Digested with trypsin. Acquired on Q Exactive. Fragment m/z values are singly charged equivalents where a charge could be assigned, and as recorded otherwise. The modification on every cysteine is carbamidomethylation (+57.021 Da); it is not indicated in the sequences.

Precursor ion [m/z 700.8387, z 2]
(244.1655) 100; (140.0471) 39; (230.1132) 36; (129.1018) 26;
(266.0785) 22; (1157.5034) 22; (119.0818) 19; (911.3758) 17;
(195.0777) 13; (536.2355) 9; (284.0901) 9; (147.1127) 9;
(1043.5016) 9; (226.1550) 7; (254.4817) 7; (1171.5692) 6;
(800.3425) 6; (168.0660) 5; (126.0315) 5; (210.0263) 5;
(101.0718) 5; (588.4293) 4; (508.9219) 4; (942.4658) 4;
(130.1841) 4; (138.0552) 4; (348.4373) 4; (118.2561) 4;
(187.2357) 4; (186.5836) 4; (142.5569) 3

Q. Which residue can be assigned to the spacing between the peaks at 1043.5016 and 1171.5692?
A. It works out to 128.0676, which fits glutamine (Q) (residue mass 128.0586).

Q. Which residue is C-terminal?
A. That is lysine (K).

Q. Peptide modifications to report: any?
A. No, none to report.

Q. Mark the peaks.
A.
* 147.1127 = y1
* 244.1655 = y2
* 942.4658 = y7
* 1043.5016 = y8
* 1171.5692 = y9
* 230.1132 = b2
* 1157.5034 = b9
* 129.1018 = y1-18
* 226.1550 = y2-18
* 536.2355 = internal YEKD
* 101.0718 = imm(Q)

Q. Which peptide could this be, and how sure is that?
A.
#1 TQQTYYEKDPK	near certain, 99%